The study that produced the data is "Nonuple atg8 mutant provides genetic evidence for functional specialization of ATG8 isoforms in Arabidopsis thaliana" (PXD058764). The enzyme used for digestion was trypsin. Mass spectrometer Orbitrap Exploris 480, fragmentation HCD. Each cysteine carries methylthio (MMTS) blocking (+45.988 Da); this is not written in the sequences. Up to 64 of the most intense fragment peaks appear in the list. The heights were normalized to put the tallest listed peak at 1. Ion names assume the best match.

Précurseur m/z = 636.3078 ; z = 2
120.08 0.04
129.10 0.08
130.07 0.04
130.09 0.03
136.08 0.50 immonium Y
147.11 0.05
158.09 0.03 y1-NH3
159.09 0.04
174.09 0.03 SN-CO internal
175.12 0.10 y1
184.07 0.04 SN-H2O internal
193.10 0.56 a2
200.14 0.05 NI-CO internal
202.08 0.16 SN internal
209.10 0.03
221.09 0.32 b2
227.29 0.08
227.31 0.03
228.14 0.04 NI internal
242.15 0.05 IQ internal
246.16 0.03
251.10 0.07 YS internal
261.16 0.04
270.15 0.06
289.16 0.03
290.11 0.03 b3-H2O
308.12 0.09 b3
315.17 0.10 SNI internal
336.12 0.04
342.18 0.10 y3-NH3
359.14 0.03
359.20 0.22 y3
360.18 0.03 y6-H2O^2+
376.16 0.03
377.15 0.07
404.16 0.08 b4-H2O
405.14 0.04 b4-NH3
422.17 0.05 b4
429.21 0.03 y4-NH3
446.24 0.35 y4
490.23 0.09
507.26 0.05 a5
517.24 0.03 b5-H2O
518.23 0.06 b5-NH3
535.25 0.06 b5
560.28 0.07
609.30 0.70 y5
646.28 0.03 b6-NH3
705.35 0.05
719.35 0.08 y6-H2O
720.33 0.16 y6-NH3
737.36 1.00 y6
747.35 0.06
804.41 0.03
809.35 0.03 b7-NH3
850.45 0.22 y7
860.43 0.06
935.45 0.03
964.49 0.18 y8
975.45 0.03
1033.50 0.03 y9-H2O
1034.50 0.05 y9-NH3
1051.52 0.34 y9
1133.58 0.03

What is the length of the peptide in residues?
It contains 11 residues.

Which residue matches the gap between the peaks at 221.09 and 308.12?
Taking the difference yields 87.03, in agreement with serine (S), residue mass 87.03.

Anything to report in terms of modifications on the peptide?
The answer is no.

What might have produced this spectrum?
  GYSNIQYSPSR (0.90)